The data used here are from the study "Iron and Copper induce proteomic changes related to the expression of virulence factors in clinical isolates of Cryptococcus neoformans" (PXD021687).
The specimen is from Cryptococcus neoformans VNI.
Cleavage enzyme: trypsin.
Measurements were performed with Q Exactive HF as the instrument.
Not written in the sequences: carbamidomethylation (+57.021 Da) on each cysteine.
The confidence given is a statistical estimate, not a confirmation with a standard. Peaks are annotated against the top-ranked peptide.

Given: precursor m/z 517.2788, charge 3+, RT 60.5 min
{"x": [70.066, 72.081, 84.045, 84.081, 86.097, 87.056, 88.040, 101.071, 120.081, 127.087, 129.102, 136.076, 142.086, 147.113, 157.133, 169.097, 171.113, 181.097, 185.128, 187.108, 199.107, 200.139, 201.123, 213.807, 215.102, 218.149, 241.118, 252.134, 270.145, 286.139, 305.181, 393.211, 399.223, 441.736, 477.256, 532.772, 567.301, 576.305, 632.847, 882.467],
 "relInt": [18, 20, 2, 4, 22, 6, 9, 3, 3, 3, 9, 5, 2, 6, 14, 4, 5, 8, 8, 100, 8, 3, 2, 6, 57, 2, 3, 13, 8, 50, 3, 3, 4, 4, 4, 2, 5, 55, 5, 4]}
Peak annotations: 147.113 y1, 218.149 y2, 305.181 y3, 393.211 y7(2+), 882.467 y8, 441.736 y8(2+), 477.256 y9(2+), 576.305 y11(2+), 632.847 y12(2+), 215.102 b2, 286.139 b3, 399.223 b4, 129.102 y1-18, 200.139 y2-18, 201.123 y2-17, 567.301 y11-18(2+), 88.040 a1, 187.108 a2, 157.133 internal AL-28, 169.097 internal AP, 171.113 internal VA, 181.097 internal PT-18, 185.128 internal AL, 199.107 internal PT, 252.134 internal PTA-18, 270.145 internal PTA, 70.066 imm. P, 72.081 imm. V, 84.045 imm. E-18, 84.081 imm. K-17, 86.097 imm. L/I
Likeliest peptide: DVALPTAPHTEISAK
Match confidence: confident, 99%
Monoisotopic mass: 1548.8148 Da | Precursor mass error: -0.1 ppm | Cleavages seen: 9 of 14 | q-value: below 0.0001 | Observed mass: 1548.815 Da